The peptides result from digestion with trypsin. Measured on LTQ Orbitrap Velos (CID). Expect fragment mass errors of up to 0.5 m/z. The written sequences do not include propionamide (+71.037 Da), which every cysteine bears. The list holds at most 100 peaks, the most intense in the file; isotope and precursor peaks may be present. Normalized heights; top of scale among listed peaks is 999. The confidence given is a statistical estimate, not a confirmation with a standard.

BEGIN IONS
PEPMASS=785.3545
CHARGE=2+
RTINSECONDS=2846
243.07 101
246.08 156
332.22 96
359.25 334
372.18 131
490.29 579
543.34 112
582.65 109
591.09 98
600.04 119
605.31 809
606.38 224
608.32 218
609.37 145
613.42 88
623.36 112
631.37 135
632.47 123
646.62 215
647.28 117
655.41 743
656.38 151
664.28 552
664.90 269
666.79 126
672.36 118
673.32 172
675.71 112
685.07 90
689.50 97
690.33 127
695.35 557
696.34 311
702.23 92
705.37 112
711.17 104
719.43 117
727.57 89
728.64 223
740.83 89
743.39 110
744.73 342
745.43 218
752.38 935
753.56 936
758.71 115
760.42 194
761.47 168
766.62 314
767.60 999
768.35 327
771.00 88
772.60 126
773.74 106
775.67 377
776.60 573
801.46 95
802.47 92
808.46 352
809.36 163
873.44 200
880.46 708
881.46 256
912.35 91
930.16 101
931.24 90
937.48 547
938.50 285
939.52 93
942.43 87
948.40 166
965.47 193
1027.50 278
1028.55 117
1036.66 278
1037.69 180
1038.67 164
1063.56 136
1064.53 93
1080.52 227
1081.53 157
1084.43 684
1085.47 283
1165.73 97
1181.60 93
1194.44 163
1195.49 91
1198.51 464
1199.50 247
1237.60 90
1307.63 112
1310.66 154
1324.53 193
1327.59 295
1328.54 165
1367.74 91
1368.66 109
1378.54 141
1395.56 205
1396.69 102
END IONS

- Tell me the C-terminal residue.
  It is arginine (R).

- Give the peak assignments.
  243.07 (b2) | 246.08 (y2) | 359.25 (y3) | 372.18 (b3) | 490.29 (y4) | 543.34 (b5) | 605.31 (y5) | 606.38 (y5 M+1) | 664.28 (y11²⁺) | 672.36 (b6-H2O) | 690.33 (b6) | 752.38 (y6) | 776.60 (prec-H2O²⁺) | 880.46 (y7) | 881.46 (y7 M+1) | 948.40 (b8-NH3) | 965.47 (b8) | 1027.50 (y8) | 1028.55 (y8 M+1) | 1080.52 (b9) | 1081.53 (b9 M+1) | 1084.43 (y9) | 1085.47 (y9 M+1) | 1194.44 (b10-NH3) | 1195.49 (b10-NH3 M+1) | 1198.51 (y10) | 1199.50 (y10 M+1) | 1324.53 (b11) | 1327.59 (y11) | 1328.54 (y11 M+1) | 1378.54 (b12-NH3) | 1395.56 (b12) | 1396.69 (b12 M+1)

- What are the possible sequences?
  - LEENGM(ox)QFDMLAR, 99%

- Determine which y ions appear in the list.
  y2, y3, y4, y5, y6, y7, y8, y9, y10 and y11.

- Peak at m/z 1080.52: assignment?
  At m/z 1080.52: b9, corresponding to the first 9 residues (LEENGMQFD), charge 1+.

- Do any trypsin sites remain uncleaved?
  No, none.